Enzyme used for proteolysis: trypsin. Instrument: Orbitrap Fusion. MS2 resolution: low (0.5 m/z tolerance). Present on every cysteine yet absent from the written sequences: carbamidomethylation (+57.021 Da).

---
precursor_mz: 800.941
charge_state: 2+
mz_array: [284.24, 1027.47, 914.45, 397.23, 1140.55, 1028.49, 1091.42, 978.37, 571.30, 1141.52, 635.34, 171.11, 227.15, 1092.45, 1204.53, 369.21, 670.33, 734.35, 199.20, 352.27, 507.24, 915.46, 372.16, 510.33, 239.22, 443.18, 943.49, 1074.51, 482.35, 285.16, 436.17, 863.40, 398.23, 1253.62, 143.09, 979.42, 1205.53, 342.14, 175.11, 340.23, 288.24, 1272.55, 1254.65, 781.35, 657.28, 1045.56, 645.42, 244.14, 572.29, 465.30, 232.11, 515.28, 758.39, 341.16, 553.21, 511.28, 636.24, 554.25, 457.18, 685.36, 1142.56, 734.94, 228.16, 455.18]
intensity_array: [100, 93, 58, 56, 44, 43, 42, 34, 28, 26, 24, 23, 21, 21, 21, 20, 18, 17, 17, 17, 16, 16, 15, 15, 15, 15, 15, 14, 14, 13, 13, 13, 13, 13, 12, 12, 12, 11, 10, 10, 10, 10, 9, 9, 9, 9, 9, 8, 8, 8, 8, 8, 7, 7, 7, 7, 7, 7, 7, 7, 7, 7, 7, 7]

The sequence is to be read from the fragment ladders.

The precursor ion at m/z 800.941 carries charge 2+, so its neutral mass is 1599.867 Da.

We read the y series from the C-terminus, starting from water plus a proton (19.018):
y1 175.11: +156.09 = R
y2 232.11: +57.00 = G
y4 436.17: +204.06 = possibly F + G, or G + M(+15.99)
y5 507.24: +71.07 = A
y6 635.34: +128.10 = K/Q
y7 734.35: +99.01 = V
y8 863.40: +129.05 = E
y9 978.37: +114.97 = D
y10 1091.42: +113.05 = L/I
y11 1204.53: +113.11 = L/I
Subtract the last y ion from the whole peptide (MH+): 396.34 = a gap, not read here

b-ion series, N-terminus onward, starting at 1.007 (a proton):
b2 171.11: +170.10 = possibly A + V, or G + L/I
b3 284.24: +113.13 = L/I
b4 397.23: +112.99 = L/I
b5 510.33: +113.10 = L/I

The steps fix <170.10>LLLLDEV(K/Q)A<204.06>GR, where a mass stands for residues that they leave open. L is written for L/I.

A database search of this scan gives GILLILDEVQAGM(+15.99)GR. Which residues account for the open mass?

The gap of 170.10 is GI, calculated 170.106.
The gap of 204.06 is GM(+15.99), calculated 204.057.
Its calculated mass is 1599.865 Da, and the precursor gives 1599.867.

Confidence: 99%
Identified fragments: b3+ at 284.24, b4+ at 397.23, y10+ at 1091.42, y9+ at 978.37, y6+ at 635.34, b2+ at 171.11, y10+ isotope at 1092.45, y11+ at 1204.53, a4+ at 369.21, y7+ at 734.35, y5+ at 507.24, b5+ at 510.33, y10-NH3+ at 1074.51, a5+ at 482.35, y4+ at 436.17, y8+ at 863.40, b4+ isotope at 398.23, a2+ at 143.09, y9+ isotope at 979.42, y11+ isotope at 1205.53, y1+ at 175.11, y2+ at 232.11, y6+ isotope at 636.24